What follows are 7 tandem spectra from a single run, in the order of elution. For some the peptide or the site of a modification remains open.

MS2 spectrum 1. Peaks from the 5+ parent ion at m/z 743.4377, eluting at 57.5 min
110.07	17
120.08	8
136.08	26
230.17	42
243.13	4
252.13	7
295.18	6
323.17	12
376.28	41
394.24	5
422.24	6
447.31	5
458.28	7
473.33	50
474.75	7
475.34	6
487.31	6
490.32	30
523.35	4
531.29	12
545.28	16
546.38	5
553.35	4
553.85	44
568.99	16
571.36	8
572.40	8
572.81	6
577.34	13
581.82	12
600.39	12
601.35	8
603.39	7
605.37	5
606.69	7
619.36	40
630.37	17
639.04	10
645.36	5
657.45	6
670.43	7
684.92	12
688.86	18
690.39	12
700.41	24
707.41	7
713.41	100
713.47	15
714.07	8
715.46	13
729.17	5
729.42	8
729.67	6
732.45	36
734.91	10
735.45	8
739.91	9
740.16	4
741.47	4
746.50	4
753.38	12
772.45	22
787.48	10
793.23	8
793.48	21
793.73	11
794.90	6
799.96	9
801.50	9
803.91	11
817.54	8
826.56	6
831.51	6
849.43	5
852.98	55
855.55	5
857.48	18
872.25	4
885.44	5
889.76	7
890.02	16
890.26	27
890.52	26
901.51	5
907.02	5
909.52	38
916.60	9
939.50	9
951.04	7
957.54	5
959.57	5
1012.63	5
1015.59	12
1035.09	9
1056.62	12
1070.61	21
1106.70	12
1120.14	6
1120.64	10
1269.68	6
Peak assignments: [(110.07, "imm. H"), (230.17, "cleaved tag"), (487.31, "b3"), (568.99, "b14 3+"), (572.40, "a4"), (600.39, "b4"), (606.69, "b15 3+"), (639.04, "b16 3+"), (690.39, "b18 3+"), (713.47, "b5"), (714.07, "b19 3+"), (826.56, "b6"), (852.98, "b14 2+"), (890.02, "y15-NH3 2+"), (890.52, "y15-NH3 2+ isotope"), (909.52, "b15 2+"), (1035.09, "b18 2+"), (1070.61, "b19 2+"), (1120.14, "b20 2+"), (1120.64, "b20 2+ isotope")]
Likeliest peptide: (+229.16)-GTVIIIANHGDRIDIPPGAVLENK(+229.16)IVSGNLR with an M+3 precursor
Estimated confidence: likely

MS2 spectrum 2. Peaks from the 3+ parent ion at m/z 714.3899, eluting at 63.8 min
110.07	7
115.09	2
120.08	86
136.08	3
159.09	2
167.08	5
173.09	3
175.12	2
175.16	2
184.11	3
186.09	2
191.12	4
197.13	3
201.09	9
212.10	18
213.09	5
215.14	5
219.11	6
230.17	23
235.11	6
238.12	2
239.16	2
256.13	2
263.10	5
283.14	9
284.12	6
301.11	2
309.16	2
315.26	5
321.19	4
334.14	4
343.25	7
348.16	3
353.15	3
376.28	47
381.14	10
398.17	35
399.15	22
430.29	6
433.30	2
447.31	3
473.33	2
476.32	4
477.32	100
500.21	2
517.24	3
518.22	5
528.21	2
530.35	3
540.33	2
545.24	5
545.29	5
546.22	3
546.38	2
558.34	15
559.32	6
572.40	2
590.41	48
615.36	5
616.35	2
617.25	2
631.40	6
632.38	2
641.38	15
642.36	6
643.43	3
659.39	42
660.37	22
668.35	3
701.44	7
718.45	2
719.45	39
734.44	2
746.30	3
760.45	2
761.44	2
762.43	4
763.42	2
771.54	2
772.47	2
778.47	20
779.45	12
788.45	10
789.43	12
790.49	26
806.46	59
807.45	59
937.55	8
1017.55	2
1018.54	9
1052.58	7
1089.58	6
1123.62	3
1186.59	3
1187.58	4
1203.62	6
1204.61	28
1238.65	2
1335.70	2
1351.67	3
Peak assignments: [(120.08, "imm. F"), (173.09, "internal-AE-CO"), (191.12, "internal-FA-CO"), (197.13, "internal-IT-H2O"), (201.09, "internal-AE"), (213.09, "internal-PN(+0.98)"), (215.14, "internal-IT"), (219.11, "internal-FA"), (230.17, "cleaved tag"), (235.11, "internal-DF-CO"), (239.16, "y2 2+"), (263.10, "internal-DF"), (284.12, "internal-PN(+0.98)A"), (315.26, "a1"), (334.14, "internal-ADF"), (343.25, "b1"), (348.16, "internal-FAE"), (376.28, "y1"), (399.15, "internal-PN(+0.98)AD"), (430.29, "b2"), (477.32, "y2"), (530.35, "a3"), (540.33, "b3-H2O"), (546.22, "internal-PN(+0.98)ADF"), (558.34, "b3"), (572.40, "y3-H2O"), (590.41, "y3"), (617.25, "internal-PN(+0.98)ADFA"), (631.40, "a4"), (641.38, "b4-H2O"), (642.36, "b4-NH3"), (659.39, "b4"), (668.35, "y10 2+"), (701.44, "y4-H2O"), (719.45, "y4"), (772.47, "y5-H2O"), (778.47, "a5"), (788.45, "b5-H2O"), (789.43, "b5-NH3"), (790.49, "y5"), (806.46, "b5"), (937.55, "y6"), (1018.54, "b7"), (1052.58, "y7"), (1089.58, "b8"), (1123.62, "y8"), (1186.59, "b9-H2O"), (1187.58, "b9-NH3"), (1204.61, "b9"), (1238.65, "y9"), (1335.70, "y10"), (1351.67, "b10")]
Likeliest peptide: (+229.16)-LSQTFPN(+0.98)ADFAEITK(+229.16)
Estimated confidence: confident
Calculated mass: 2140.1458 Da
Precursor mass error: +1.0 ppm
Bond coverage: 14 of 14
Protein: Albumin (Alb, P07724)
Location: 243-257
Residues the ladder does not order: none

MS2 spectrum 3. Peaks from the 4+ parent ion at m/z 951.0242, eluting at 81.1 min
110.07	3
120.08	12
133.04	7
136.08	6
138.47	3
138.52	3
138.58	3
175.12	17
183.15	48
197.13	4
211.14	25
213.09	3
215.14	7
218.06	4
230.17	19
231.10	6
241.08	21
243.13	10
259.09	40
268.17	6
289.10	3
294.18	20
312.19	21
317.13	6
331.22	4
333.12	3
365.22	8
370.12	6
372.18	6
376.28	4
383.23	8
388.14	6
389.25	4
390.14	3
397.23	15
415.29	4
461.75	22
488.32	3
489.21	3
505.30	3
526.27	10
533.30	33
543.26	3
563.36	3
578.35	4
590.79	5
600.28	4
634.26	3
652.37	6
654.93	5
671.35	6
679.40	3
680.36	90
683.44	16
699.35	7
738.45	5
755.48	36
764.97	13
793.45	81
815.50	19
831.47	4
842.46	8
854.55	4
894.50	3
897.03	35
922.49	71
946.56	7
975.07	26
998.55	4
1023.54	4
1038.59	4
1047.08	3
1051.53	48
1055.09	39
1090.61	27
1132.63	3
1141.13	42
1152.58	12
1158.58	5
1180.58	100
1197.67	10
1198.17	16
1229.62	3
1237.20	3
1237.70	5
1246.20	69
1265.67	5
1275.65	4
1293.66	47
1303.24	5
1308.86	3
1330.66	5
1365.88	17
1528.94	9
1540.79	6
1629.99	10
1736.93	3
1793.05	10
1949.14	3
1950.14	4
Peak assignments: [(120.08, "imm. F"), (133.04, "imm. C(cam)"), (136.08, "imm. Y"), (175.12, "y1"), (197.13, "internal-PV"), (215.14, "internal-IT"), (218.06, "internal-C(+57.02)G"), (230.17, "cleaved tag"), (231.10, "internal-EE-CO"), (241.08, "internal-EE-H2O"), (243.13, "internal-LE"), (259.09, "internal-EE"), (268.17, "internal-PGL"), (289.10, "internal-AC(+57.02)G"), (294.18, "internal-PVP"), (317.13, "internal-C(+57.02)GV"), (331.22, "b1"), (333.12, "internal-TAC(+57.02)"), (370.12, "internal-EEE-H2O"), (372.18, "internal-LEE"), (388.14, "internal-EEE"), (389.25, "y3"), (390.14, "internal-TAC(+57.02)G"), (415.29, "internal-GK(+229.16)"), (488.32, "y4"), (505.30, "a3"), (533.30, "b3"), (563.36, "internal-PVPGLV"), (578.35, "internal-YGK(+229.16)"), (652.37, "a4"), (654.93, "y10 2+"), (679.40, "internal-TYGK(+229.16)"), (680.36, "b4"), (683.44, "y11 2+"), (738.45, "y7-NH3"), (755.48, "y7"), (764.97, "y12 2+"), (793.45, "b5"), (815.50, "y13 2+"), (854.55, "y8"), (894.50, "a6"), (897.03, "y14 2+"), (922.49, "b6"), (946.56, "y15 2+"), (975.07, "y16 2+"), (1023.54, "a7"), (1051.53, "b7"), (1055.09, "y17 2+"), (1090.61, "y18 2+"), (1132.63, "y19-NH3 2+"), (1141.13, "y19 2+"), (1152.58, "a8"), (1180.58, "b8"), (1197.67, "y20 2+"), (1198.17, "y20 2+ isotope"), (1265.67, "a9"), (1275.65, "b9-H2O"), (1293.66, "b9"), (1308.86, "y10"), (1365.88, "y11"), (1528.94, "y12"), (1629.99, "y13"), (1793.05, "y14"), (1949.14, "y16"), (1950.14, "y16 isotope")]
Likeliest peptide: (+229.16)-TMAFLEEELP(+15.99)ITAC(+57.02)GVYTYGK(+229.16)PVPGLVTLR with an M+1 precursor
Estimated confidence: probable
Calculated mass: 3799.0346 Da
Bond coverage: 24 of 29
Protein: Pregnancy zone protein (Pzp, Q61838)
Location: 236-265
Residues the ladder does not order: M2-A3, K21-P22, P24-L26, T28-L29

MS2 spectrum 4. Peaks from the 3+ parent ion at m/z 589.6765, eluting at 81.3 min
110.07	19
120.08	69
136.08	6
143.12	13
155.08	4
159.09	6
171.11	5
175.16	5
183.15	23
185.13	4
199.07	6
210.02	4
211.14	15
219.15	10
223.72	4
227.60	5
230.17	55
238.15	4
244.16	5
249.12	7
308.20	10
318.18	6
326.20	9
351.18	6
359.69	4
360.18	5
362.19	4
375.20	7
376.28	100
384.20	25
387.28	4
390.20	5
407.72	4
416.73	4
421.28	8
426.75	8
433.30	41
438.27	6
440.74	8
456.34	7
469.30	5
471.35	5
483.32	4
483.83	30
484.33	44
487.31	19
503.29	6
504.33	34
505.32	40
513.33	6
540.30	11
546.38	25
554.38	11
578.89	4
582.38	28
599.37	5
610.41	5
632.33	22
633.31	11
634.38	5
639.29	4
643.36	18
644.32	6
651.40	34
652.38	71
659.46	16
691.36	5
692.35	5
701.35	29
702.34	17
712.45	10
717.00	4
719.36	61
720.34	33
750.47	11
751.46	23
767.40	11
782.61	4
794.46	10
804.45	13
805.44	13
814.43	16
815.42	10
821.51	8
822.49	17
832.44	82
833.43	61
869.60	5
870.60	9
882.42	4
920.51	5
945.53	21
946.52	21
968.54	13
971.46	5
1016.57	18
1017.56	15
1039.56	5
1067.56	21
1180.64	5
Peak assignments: [(120.08, "imm. F"), (230.17, "cleaved tag"), (376.28, "y1"), (390.20, "b1"), (487.31, "y2-H2O"), (503.29, "b2"), (505.32, "y2"), (632.33, "b3"), (634.38, "y3-H2O"), (652.38, "y3"), (691.36, "a4"), (701.35, "b4-H2O"), (719.36, "b4"), (751.46, "y4"), (804.45, "a5"), (814.43, "b5-H2O"), (822.49, "y5"), (832.44, "b5"), (945.53, "b6"), (1016.57, "b7")]
Likeliest peptide: (+229.16)-C(+57.02)IESLIAVFQ(+0.98)K(+229.16)
Estimated confidence: probable
Calculated mass: 1766.0054 Da
Precursor mass error: +1.3 ppm
Bond coverage: 10 of 10
Protein: Protein S100-A11 (S100a11, P50543)
Location: 8-18
Residues the ladder does not order: none

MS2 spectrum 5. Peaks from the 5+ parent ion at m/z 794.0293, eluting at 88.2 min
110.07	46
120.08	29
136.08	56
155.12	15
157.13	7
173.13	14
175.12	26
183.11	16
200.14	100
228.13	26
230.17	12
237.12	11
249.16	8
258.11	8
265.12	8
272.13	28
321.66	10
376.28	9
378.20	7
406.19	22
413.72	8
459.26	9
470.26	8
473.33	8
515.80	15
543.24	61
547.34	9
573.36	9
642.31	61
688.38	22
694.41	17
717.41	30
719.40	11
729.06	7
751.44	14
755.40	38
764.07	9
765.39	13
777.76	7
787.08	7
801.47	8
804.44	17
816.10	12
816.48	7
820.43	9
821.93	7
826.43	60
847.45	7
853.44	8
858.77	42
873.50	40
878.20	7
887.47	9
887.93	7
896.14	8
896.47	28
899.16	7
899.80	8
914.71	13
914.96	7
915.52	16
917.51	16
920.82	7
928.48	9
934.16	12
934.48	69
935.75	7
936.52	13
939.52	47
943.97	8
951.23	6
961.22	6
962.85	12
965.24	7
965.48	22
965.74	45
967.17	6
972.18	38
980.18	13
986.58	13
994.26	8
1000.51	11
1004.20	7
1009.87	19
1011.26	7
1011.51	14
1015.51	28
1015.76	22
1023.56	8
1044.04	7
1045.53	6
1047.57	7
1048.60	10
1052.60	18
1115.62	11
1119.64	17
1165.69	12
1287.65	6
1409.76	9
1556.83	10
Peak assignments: [(110.07, "imm. H"), (120.08, "imm. F"), (175.12, "y1"), (200.14, "a2"), (228.13, "b2"), (230.17, "cleaved tag"), (272.13, "y4 2+"), (321.66, "y5 2+"), (378.20, "y6 2+"), (406.19, "y3"), (413.72, "y7 2+"), (470.26, "y8 2+"), (543.24, "y4"), (573.36, "internal-SQK(+229.16)"), (642.31, "y5"), (688.38, "internal-SQK(+229.16)D"), (755.40, "y6"), (826.43, "y7"), (847.45, "y14 2+"), (896.14, "b20 3+"), (915.52, "b6"), (934.48, "b21 3+"), (939.52, "y8"), (972.18, "b22 3+"), (980.18, "y24 3+"), (1009.87, "b23 3+"), (1047.57, "b24 3+"), (1052.60, "y9"), (1165.69, "y10"), (1409.76, "y12"), (1556.83, "y13")]
Likeliest peptide: NISQK(+229.16)DIEDSIK(+229.16)GELSGHFEDLLLAIVHC(+57.02)AR
Estimated confidence: confident
Calculated mass: 3965.1086 Da
Precursor mass error: +0.4 ppm
Bond coverage: 16 of 30
Protein: Annexin A3 (Anxa3, O35639)
Location: 218-248
Residues the ladder does not order: N1-I2, S3-D6, E8-G17, C29-A30

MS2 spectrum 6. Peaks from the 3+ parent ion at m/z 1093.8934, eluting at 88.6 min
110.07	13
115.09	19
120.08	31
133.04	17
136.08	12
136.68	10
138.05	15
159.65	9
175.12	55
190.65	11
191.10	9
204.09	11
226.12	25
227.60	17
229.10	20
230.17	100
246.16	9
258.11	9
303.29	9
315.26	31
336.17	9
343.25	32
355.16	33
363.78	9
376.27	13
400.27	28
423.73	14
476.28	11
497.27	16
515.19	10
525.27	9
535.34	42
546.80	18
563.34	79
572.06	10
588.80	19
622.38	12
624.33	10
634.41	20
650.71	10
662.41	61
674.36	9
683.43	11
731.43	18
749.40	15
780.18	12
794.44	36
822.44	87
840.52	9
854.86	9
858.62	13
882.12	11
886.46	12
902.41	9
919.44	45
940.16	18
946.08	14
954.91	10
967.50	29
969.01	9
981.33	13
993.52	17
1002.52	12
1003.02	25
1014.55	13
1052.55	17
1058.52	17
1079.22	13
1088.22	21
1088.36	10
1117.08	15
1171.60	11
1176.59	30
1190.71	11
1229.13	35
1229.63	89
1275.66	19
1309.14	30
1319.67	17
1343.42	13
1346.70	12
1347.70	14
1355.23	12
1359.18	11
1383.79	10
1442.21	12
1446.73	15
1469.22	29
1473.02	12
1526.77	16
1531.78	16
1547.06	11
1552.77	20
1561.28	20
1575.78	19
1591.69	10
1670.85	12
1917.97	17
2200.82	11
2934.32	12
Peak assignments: [(120.08, "imm. F"), (133.04, "imm. C(cam)"), (136.08, "imm. Y"), (175.12, "y1"), (226.12, "internal-PQ"), (229.10, "internal-PM"), (230.17, "cleaved tag"), (258.11, "internal-QE"), (315.26, "a1"), (343.25, "b1"), (355.16, "internal-PQE"), (400.27, "b2"), (476.28, "y4"), (515.19, "internal-C(+57.02)PQE"), (525.27, "internal-PQEVA"), (535.34, "a3"), (563.34, "b3"), (634.41, "a4"), (662.41, "b4"), (794.44, "a5"), (822.44, "b5"), (902.41, "y7-NH3"), (919.44, "y7"), (967.50, "y15 2+"), (1003.02, "y16 2+"), (1052.55, "y17 2+"), (1058.52, "y8-NH3"), (1088.22, "parent-NH3 3+"), (1117.08, "y18 2+"), (1171.60, "y9-NH3"), (1176.59, "b8"), (1229.63, "b19 2+"), (1275.66, "b9"), (1346.70, "b10"), (1347.70, "b10 isotope"), (1359.18, "y22 2+"), (1446.73, "y11-NH3"), (1469.22, "y24 2+"), (1575.78, "y12-NH3"), (1670.85, "b13-NH3")]
Likeliest peptide: (+229.16)-LGYVC(+57.02)PQEVAPMLQ(+0.98)QFIRPWC(+57.02)TSLR
Estimated confidence: likely
Other candidates: (+229.16)-LGYVC(+57.02)PQEVAPMLQQ(+0.98)FIRPWC(+57.02)TSLR - unlikely
The peaks do not settle the modification site.

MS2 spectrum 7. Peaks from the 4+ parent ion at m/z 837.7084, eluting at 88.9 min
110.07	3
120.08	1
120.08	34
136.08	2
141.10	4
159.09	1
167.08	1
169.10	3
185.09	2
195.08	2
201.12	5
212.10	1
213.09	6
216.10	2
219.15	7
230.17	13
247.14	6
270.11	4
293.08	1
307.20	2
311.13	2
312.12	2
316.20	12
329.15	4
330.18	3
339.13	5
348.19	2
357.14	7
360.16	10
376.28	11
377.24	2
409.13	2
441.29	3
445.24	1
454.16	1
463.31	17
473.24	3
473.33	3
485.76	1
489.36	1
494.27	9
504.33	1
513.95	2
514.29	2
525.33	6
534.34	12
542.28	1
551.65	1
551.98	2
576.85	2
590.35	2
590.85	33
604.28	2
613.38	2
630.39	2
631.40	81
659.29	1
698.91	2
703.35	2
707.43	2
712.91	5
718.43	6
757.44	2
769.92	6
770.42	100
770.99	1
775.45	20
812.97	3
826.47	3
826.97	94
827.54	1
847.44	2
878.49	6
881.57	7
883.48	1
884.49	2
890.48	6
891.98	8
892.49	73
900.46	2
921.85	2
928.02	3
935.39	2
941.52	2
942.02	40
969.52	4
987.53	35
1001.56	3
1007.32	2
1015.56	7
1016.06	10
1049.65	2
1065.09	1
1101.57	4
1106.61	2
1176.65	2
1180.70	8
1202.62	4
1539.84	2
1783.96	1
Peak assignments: [(120.08, "imm. F"), (141.10, "internal-PA-CO"), (167.08, "internal-SP-H2O"), (169.10, "internal-PA"), (185.09, "internal-SP"), (201.12, "internal-VT"), (212.10, "internal-NP"), (213.09, "internal-PD"), (216.10, "internal-TN"), (219.15, "internal-VF-CO"), (230.17, "cleaved tag"), (247.14, "internal-VF"), (270.11, "internal-PDG"), (307.20, "y4-H2O 2+"), (316.20, "y4 2+"), (330.18, "internal-FVT-H2O"), (348.19, "internal-FVT"), (357.14, "internal-PDGS"), (360.16, "internal-PFD"), (376.28, "y1"), (377.24, "b1"), (441.29, "b3 2+"), (463.31, "y2"), (473.24, "internal-PFDL"), (494.27, "y8 2+"), (525.33, "b5 2+"), (534.34, "y3"), (542.28, "y9-H2O 2+"), (590.85, "b6 2+"), (613.38, "y4-H2O"), (631.40, "y4"), (659.29, "internal-PAMPFD"), (712.91, "b8 2+"), (718.43, "y5"), (757.44, "y6-H2O"), (770.42, "b9 2+"), (775.45, "y6"), (826.97, "b10 2+"), (881.57, "b3"), (890.48, "y7"), (969.52, "y8-H2O"), (987.53, "y8"), (1049.65, "b5"), (1101.57, "y9"), (1180.70, "b6"), (1202.62, "y10"), (1539.84, "b9")]
Likeliest peptide: (+229.16)-FFK(+229.16)PAMPFDLM(+15.99)VFVTNPDGSPASK(+229.16) with an M+1 precursor
Estimated confidence: likely
Other candidates: (+229.16)-FFK(+229.16)PAMPFDLMVFVTNP(+15.99)DGSPASK(+229.16) with an M+1 precursor - unlikely
The peaks do not settle the modification site.
Protein: Complement C3 (C3, P01027)
Location: 364-387

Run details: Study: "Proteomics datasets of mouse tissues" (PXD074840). Sample: Mus musculus. Sample details: strain: C57BL/6N; sex: male and female mixed in TMT set. For digestion, trypsin was used. Acquisition: HCD on Orbitrap Exploris 240.